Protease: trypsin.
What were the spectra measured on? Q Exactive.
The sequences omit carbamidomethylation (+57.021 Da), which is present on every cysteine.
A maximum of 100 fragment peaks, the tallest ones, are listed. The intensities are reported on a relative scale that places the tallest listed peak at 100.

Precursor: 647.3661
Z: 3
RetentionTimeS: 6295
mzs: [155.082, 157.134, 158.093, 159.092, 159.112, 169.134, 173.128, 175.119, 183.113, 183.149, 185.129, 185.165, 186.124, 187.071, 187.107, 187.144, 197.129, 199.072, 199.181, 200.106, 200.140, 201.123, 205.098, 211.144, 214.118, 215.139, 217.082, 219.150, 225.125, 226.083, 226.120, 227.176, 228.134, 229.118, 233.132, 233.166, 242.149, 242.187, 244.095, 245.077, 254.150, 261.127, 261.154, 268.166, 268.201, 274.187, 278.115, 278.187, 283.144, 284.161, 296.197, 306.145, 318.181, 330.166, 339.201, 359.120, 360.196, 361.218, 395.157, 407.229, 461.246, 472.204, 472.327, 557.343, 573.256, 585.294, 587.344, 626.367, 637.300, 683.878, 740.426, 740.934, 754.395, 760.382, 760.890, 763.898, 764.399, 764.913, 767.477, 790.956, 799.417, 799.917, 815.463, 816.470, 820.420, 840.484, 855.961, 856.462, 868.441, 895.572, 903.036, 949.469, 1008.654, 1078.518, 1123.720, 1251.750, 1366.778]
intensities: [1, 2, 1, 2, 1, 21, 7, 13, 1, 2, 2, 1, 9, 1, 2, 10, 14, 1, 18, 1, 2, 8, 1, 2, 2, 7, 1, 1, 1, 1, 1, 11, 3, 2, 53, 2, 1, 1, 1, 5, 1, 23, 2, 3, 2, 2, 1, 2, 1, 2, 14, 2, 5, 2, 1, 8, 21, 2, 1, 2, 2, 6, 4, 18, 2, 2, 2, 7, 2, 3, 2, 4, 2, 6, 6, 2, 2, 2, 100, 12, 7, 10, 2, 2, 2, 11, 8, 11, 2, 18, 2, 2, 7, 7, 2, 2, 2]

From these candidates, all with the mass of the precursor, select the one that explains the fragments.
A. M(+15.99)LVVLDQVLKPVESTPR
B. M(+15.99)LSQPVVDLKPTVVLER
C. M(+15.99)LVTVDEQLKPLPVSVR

M(+15.99)LVTVDEQLKPLPVSVR, labeled C.

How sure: confident
What each peak is: 158.093 y(1)-NH3 | 159.112 internal VS-CO | 173.128 internal VT-CO | 175.119 y(1) | 183.113 internal VT-H2O | 183.149 internal PL-CO | 187.107 internal VS | 197.129 b(2)-CH4SO | 201.123 internal VT | 211.144 internal PL | 217.082 internal DE-CO | 233.132 a(2) | 242.149 internal QL | 242.187 internal LK | 245.077 internal DE | 261.127 b(2) | 274.187 y(2) | 284.161 internal PVS | 296.197 b(3)-CH4SO | 360.196 b(3) | 361.218 y(3) | 461.246 b(4) | 472.204 internal VDEQ | 557.343 y(5) | 740.426 y(13)(2+) | 767.477 y(7) | 790.956 y(14)(2+) | 840.484 y(15)(2+) | 868.441 b(8)-CH4SO | 895.572 y(8) | 1008.654 y(9)